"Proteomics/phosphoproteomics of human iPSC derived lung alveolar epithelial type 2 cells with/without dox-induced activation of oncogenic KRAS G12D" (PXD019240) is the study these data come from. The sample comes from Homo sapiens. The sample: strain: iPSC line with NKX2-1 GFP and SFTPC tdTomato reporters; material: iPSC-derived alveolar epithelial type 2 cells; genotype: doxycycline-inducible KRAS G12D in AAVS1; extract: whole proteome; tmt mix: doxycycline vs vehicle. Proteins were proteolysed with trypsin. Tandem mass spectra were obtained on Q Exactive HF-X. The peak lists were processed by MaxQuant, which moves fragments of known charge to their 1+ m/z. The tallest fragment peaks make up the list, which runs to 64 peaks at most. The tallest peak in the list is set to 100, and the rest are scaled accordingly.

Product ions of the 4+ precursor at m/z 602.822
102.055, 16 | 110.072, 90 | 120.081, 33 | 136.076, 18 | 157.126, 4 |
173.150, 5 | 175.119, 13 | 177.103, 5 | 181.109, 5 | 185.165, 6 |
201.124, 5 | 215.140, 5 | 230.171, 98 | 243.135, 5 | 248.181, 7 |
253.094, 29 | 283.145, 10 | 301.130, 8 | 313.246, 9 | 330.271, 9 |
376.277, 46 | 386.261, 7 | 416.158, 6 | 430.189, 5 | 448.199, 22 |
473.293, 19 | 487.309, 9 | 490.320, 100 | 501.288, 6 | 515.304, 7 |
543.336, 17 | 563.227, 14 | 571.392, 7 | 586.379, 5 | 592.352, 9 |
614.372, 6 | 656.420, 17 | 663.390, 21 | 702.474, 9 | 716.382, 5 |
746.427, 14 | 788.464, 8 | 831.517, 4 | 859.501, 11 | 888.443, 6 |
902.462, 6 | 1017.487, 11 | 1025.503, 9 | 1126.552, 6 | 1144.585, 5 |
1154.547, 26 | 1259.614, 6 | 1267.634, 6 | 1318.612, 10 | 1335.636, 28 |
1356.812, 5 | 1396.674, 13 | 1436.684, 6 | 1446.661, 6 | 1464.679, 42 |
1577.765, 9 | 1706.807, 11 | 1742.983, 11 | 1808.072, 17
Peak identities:
- y2, 490.32
- tag ion, 230.17
- immonium H, 110.07
- y1, 376.28
- b9, 1464.68
- immonium F, 120.08
- HD internal, 253.09
- b8, 1335.64
- b3, 448.20
- y2-NH3, 473.29
- immonium Y, 136.08
- immonium E, 102.06
- b4, 563.23
- b11, 1706.81
- b8-NH3, 1318.61
- a2, 283.15
- b10, 1577.77
- y4, 702.47
- K[TMT6plex]E internal, 487.31
- YH internal, 301.13
- b9-H2O, 1446.66
- YHD internal, 416.16
- a9, 1436.68
- b3-H2O, 430.19
- y3-NH3, 586.38
- EI-CO internal, 215.14
- EI internal, 243.14
- NDK[TMT6plex]E internal, 716.38
- y5, 831.52
Match: FYHDWNDK[TMT6plex]EIEVLNK[TMT6plex] (prob. 99%)
PTMs: a TMT 6/10/11-plex tag on K8 and a TMT 6/10/11-plex tag on K15 | Elemental formula: C106[13C]8H168N24[15N]2O31 | Share of listed intensity explained: 67% | Source protein: Obg-like ATPase 1 (OLA1, Q9NTK5) | Residues: 202-216 | Residues whose order the peaks leave open: F1-H3, W5-K8, V12-L13